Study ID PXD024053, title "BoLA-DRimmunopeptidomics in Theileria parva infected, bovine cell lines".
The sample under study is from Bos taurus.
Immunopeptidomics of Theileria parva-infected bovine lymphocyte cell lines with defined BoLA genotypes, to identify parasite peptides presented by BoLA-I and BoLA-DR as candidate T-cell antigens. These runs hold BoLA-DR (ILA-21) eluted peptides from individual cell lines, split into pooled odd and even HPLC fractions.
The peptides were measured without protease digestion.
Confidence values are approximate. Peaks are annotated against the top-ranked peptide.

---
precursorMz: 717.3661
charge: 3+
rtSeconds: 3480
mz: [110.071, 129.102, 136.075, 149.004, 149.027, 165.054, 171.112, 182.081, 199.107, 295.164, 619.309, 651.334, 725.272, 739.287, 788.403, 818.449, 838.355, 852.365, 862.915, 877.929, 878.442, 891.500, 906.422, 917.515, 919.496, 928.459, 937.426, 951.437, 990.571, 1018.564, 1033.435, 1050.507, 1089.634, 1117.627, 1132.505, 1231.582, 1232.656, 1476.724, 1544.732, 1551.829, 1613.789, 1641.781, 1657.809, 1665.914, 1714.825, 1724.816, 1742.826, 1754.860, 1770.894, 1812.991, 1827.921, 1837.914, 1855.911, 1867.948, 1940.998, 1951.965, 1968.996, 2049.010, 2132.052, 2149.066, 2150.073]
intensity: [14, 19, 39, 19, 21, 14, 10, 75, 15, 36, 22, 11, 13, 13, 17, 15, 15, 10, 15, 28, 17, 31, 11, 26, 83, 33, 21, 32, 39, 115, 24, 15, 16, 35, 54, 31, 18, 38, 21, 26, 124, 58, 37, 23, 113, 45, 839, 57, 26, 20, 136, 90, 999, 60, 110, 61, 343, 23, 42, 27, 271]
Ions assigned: 1855.91 [b16], 1742.83 [b15], 1969.00 [b17], 2150.07 [prec], 1827.92 [a16], 1613.79 [b14], 1018.56 [b9], 1714.83 [a15], 1941.00 [a17], 1837.91 [y15], 919.50 [b8], 182.08 [y1], 1951.97 [y16], 1132.51 [y9], 1724.82 [b15-H2O], 990.57 [a9], 136.08 [Imm-Y], 1476.72 [b13], 295.16 [y2], 1117.63 [b10], 928.46 [b16++], 891.50 [a8], 1231.58 [y10], 1033.44 [y8], 2049.01 [y17], 1232.66 [b11], 788.40 [b7-H2O], 1089.63 [a10], 862.92 [b15-H2O++], 199.11 [b2], 110.07 [Imm-H], 171.11 [a2]
Best candidate: TPNDLKHLVVDEDHELIY
Match probability: 99%
Alternatives: none close
Chemical formula: C96H148N24O32 | Share of listed intensity explained: 84% | Cleavages seen: 12 of 17 | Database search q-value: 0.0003 | Protein match: Carbohydrate sulfotransferase (CHST11, A0AAA9TI32) | Location: 108-125 | Organism: Bos taurus | Observed mass: 2149.076 Da